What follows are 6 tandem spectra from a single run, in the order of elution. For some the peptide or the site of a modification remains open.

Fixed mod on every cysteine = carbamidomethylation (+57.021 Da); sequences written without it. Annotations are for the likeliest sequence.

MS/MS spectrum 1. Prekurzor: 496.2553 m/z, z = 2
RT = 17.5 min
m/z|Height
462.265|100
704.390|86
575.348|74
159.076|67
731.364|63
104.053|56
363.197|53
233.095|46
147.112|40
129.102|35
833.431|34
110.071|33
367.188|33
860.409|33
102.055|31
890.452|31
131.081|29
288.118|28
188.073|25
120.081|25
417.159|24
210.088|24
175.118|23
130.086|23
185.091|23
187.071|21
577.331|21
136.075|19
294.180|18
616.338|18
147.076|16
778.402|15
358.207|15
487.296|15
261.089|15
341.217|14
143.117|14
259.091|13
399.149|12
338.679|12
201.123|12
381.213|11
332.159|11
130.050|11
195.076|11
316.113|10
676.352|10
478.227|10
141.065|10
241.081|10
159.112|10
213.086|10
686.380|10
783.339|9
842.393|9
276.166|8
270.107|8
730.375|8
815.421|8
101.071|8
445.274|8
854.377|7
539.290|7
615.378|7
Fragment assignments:
| m/z | ion |
|---|---|
| 462.265 | y4 |
| 704.390 | y6 |
| 575.348 | y5 |
| 159.076 | b2 |
| 363.197 | y3 |
| 833.431 | y7 |
| 102.055 | immonium E |
| 890.452 | y8 |
| 131.081 | a2 |
| 288.118 | b3 |
| 417.159 | b4 |
| 175.118 | y1 |
| 187.071 | int. GE |
| 259.091 | int. EE |
| 399.149 | b4-18 |
| 316.113 | int. GEE |
| 141.065 | b2-18 |
| 241.081 | int. EE-18 |
| 686.380 | y6-18 |
| 276.166 | y2 |
| 270.107 | b3-18 |
| 815.421 | y7-18 |
Ranking:
1. TGEEIVSTR | confident, 99%
Calculated monoisotopic mass: 990.4982 Da
Share of listed intensity explained: 46%
Order taken from the database: none

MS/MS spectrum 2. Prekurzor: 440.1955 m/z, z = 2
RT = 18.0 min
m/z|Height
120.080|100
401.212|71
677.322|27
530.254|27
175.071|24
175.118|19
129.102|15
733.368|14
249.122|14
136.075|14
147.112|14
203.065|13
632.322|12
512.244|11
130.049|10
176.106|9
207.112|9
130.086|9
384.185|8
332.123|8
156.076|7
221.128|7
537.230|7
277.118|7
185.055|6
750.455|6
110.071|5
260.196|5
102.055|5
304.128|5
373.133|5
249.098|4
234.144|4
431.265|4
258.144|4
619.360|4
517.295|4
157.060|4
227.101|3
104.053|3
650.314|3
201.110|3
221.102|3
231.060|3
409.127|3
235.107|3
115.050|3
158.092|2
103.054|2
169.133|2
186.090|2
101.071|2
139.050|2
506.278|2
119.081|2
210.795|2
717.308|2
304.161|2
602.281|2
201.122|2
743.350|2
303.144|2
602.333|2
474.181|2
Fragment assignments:
| m/z | ion |
|---|---|
| 120.080 | immonium F |
| 401.212 | y3 |
| 677.322 | y5 |
| 530.254 | y4 |
| 175.071 | a2 |
| 175.118 | y1 |
| 249.122 | int. FE-28 |
| 203.065 | b2 |
| 512.244 | y4-18 |
| 207.112 | int. SF-28 |
| 384.185 | y3-17 |
| 332.123 | b3-18 |
| 277.118 | int. FE |
| 185.055 | b2-18 |
| 102.055 | immonium E |
| 227.101 | int. EP |
| 235.107 | int. SF |
| 158.092 | y1-17 |
| 304.161 | y2 |
Ranking:
1. DSFEPER | confident, 99%
Calculated monoisotopic mass: 878.3770 Da
Share of listed intensity explained: 62%
Order taken from the database: D1-S2

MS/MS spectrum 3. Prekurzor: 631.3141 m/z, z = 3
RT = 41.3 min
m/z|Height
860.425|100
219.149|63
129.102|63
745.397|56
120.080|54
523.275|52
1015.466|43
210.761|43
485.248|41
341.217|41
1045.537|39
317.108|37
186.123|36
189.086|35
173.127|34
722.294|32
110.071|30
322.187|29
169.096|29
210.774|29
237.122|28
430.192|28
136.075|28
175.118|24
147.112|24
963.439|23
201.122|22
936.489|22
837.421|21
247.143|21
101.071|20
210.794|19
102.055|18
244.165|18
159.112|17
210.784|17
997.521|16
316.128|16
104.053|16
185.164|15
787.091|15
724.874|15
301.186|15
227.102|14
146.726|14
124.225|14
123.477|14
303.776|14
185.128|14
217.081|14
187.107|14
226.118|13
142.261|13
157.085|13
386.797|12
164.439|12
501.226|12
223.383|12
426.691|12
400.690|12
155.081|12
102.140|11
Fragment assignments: no ion series assigned
Ranking: no peptide assigned

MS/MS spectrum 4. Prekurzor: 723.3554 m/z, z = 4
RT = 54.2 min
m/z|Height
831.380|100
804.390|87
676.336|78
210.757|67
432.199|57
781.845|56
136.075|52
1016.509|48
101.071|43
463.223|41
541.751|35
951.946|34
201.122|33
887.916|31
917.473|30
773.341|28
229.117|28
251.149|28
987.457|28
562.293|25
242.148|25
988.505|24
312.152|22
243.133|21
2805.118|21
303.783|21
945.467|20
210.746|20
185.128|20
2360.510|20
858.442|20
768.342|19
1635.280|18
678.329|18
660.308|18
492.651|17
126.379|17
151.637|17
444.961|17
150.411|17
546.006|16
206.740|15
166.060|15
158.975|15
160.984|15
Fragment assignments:
| m/z | ion |
|---|---|
| 831.380 | b14(2+) |
| 804.390 | y7 |
| 676.336 | y6 |
| 781.845 | b13(2+) |
| 101.071 | immonium Q |
| 463.223 | y4 |
| 951.946 | b16(2+) |
| 887.916 | b15(2+) |
| 917.473 | y8 |
| 773.341 | b13-17(2+) |
| 251.149 | b2 |
| 987.457 | b17(2+) |
| 562.293 | y5 |
| 242.148 | int. IQ |
| 988.505 | y9 |
| 243.133 | int. EL |
| 185.128 | int. AL |
Ranking:
1. IHELEMDQNEHSVVIQALQNVNSSR | probable, 90%
Calculated monoisotopic mass: 2889.4039 Da
Share of listed intensity explained: 50%
Order taken from the database: I1-H2, E3-V13, N22-R25

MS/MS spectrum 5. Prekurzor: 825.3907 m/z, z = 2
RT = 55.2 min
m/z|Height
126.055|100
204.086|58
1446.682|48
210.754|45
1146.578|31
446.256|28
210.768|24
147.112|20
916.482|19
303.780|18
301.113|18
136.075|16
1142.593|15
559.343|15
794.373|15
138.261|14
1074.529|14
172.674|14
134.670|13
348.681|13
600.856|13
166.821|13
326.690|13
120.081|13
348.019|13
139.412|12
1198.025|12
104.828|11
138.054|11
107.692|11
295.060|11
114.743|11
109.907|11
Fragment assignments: no ion series assigned
Ranking: no peptide assigned

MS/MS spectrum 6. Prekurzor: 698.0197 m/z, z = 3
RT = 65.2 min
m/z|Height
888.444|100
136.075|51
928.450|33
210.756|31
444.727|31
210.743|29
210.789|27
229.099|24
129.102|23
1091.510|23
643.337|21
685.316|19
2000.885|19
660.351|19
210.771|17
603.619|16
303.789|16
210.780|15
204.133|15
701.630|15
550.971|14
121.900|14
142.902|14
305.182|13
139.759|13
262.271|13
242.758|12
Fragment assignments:
| m/z | ion |
|---|---|
| 888.444 | y8 |
| 136.075 | immonium Y |
| 928.450 | b9 |
| 444.727 | y8(2+) |
| 229.099 | int. PM |
| 129.102 | y1-18 |
| 1091.510 | b10 |
| 643.337 | b6 |
| 685.316 | int. PMLEVD |
| 660.351 | y6 |
| 204.133 | y2 |
Ranking:
1. KQEGLSPMGYLPMLEVDGK | probable, 90%
Calculated monoisotopic mass: 2091.0380 Da
Share of listed intensity explained: 56%
Order taken from the database: K1-S6, P7-G9, P12-M13, L14-D17, G18-K19

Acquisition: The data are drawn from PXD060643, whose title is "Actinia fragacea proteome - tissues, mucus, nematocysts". Species sampled: Actinia fragacea. Conditions of this sample: extract: SDT buffer protein extract, trypsin digest. Digested with trypsin. Measured on Q Exactive HF (HCD).